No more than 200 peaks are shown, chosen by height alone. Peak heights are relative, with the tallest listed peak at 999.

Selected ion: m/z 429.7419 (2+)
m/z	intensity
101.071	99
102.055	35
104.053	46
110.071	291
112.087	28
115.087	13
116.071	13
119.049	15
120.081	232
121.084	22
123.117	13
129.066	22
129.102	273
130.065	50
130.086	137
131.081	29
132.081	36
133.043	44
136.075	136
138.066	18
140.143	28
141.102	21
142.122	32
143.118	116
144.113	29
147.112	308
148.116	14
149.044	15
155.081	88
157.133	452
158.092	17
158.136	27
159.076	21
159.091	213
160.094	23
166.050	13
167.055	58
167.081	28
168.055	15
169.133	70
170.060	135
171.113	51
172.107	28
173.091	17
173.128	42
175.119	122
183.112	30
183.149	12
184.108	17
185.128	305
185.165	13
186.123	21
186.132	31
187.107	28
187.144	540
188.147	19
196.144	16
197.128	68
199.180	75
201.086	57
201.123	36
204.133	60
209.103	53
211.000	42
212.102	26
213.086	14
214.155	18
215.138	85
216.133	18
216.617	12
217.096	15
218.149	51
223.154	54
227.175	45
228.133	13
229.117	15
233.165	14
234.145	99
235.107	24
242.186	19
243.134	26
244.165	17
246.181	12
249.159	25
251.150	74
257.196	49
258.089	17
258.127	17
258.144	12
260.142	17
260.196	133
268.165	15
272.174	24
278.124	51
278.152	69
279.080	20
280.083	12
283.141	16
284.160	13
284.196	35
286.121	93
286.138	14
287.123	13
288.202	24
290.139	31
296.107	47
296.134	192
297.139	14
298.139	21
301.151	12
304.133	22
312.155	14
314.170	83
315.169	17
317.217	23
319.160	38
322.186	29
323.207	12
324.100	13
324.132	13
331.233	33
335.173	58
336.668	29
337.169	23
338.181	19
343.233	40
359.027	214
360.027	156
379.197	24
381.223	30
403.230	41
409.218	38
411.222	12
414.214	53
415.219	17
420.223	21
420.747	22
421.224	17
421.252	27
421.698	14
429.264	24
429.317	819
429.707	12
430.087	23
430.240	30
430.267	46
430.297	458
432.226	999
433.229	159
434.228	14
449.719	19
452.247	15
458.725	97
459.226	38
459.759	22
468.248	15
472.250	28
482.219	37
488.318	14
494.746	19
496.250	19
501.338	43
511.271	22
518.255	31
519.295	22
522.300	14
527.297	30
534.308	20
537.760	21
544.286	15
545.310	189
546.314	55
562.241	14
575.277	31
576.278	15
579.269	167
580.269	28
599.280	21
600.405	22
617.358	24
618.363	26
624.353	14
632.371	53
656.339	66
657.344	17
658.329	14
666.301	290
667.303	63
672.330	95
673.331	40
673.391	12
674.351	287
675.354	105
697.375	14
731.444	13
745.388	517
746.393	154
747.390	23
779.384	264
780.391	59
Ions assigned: Imm-E (102.055), Imm-M (104.053), y1-H2O (129.102), y1-NH3 (130.086), y1 (147.112), y1 iso1 (148.116), a2 (157.133), a2 iso1 (158.136), b2 (185.128), b2 iso1 (186.132), y4++ (216.617), y2-H2O (260.142), internal-LPG (268.165), y2 (278.152), internal-PGM (286.121), internal-PGM iso1 (287.123), b3 (314.170), y3 (335.173), internal-AELP (411.222), y4-H2O (414.214), y4-H2O iso1 (415.219), y4 (432.226), y4 iso1 (433.229), y5 (545.310), y5 iso1 (546.314), y6-H2O (656.339), y6-H2O iso1 (657.344), y6 (674.351), y6 iso1 (675.354), y7 (745.388), y7 iso1 (746.393), y7 iso2 (747.390)
Suggested sequence: IAELPGMK 0.99
Mods: none
Formula: C38H67N9O11S
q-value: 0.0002
Protein match: glutathione transferase (LOC116306842, A0A6P8IZ88)
Order taken from the database: none
Likely also present: TLSAHLSPC[Carbamidomethyl]FR, charge 3, m/z 430.22; its peaks: y1 (175.119), b2 (215.138), y2 (322.186), y3 (482.219), y4 (579.269), y5 (666.301), y6 (779.384)

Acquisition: The sample derives from Actinia fragacea. Digestion enzyme: trypsin. MS instrument: Q Exactive HF.